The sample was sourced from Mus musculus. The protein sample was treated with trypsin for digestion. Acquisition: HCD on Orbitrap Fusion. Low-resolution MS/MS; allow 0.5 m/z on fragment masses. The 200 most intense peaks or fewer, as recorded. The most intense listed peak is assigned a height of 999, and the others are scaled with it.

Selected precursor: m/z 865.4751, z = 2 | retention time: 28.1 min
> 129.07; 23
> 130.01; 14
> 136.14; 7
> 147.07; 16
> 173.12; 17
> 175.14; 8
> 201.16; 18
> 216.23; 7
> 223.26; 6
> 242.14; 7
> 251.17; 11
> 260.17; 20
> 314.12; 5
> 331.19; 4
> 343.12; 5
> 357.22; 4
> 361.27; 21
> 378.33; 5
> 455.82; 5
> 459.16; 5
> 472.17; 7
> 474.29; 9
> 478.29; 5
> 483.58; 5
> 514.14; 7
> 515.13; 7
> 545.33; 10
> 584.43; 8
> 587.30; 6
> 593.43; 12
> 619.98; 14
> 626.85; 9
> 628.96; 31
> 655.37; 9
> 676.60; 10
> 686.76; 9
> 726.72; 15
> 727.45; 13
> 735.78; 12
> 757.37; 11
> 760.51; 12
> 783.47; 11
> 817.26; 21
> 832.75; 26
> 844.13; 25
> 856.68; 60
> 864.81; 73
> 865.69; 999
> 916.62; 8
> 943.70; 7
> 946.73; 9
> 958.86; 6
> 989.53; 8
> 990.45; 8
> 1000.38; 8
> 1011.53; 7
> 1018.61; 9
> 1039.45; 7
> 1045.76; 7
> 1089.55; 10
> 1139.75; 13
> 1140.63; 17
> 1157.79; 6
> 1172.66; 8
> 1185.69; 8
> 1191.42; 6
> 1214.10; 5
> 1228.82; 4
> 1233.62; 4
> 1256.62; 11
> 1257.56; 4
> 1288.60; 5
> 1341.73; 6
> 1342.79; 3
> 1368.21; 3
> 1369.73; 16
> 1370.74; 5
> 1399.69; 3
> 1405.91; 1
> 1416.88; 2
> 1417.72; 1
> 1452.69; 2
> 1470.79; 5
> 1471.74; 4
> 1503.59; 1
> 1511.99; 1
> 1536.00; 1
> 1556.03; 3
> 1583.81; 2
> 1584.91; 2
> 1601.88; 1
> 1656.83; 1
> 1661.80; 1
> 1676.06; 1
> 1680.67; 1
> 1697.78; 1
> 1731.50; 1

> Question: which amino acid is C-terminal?
Residue: lysine (K).

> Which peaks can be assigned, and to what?
y1 +K 147.07; y2 +L 260.17; y3 +T 361.27; y4 +L 474.29; y5 +A 545.33; y7 +SQ 760.51; y10^2 +ERQ 587.30; y11 +D 1288.60; y12 +Q 1416.88; b2 +TV 201.16; b3 +L 314.12; b10 1185.69; b10^2 593.43; b11 +A 1256.62; b11^2 628.96; b12 +L 1369.73; b13 +T 1470.79; b14 +L 1583.81; y1-H2O 129.07; y2-H2O 242.14; y6-H2O 655.37; y12-NH3 1399.69; b9-H2O 1039.45; b13-H2O 1452.69; a2 173.12; a12 1341.73; prec-H2O^2 856.68; b11 isotope 1257.56; b12 isotope 1370.74; y12 isotope 1417.72; b13 isotope 1471.74

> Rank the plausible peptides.
#1 TVLQDERQSQALTLK 99%

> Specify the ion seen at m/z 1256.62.
The m/z 1256.62 peak is b11, meaning the first 11 residues (TVLQDERQSQA), charge 1+.